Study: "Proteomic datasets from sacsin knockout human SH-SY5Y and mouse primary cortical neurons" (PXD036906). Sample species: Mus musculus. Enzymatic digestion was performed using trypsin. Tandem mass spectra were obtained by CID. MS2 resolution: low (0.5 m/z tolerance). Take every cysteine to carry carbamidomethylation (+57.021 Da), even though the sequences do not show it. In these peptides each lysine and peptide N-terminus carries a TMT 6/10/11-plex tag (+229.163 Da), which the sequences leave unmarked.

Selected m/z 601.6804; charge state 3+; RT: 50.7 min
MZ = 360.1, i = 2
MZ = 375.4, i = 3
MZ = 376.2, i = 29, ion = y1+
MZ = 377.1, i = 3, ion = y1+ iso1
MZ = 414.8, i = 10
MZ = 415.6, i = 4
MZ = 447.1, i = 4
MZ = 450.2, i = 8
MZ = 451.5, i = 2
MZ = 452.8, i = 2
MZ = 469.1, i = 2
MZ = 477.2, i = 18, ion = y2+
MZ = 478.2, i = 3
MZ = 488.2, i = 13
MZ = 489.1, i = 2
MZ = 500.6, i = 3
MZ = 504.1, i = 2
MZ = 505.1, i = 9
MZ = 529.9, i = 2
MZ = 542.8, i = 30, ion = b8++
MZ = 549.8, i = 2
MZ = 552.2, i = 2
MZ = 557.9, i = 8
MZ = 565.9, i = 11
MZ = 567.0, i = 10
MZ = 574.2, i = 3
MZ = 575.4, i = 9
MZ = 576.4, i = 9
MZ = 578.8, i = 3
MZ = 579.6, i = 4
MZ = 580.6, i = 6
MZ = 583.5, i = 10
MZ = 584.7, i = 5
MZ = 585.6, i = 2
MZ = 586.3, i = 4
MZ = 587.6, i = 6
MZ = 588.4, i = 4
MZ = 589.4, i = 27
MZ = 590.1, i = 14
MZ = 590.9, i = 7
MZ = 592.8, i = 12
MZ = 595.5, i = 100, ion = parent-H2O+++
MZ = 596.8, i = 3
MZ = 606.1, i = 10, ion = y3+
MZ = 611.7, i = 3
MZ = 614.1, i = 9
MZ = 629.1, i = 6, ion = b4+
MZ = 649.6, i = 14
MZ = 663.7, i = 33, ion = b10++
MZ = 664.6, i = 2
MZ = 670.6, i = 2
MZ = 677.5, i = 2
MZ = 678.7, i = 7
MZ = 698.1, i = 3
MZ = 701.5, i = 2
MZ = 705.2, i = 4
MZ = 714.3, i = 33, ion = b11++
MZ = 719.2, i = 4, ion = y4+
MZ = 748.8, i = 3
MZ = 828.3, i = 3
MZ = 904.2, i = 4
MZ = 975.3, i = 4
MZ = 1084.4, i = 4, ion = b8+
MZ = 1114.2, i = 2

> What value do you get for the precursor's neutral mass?
The expression (m/z − 1.00728) × 3 evaluates to 1802.019 Da.

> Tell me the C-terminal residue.
It is lysine (K).

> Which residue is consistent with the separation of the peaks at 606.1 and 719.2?
Spacing 113.1 -> leucine or isoleucine (L/I), residue mass 113.1.

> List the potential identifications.
LSQAPTQELETK
Certainty: high, 99%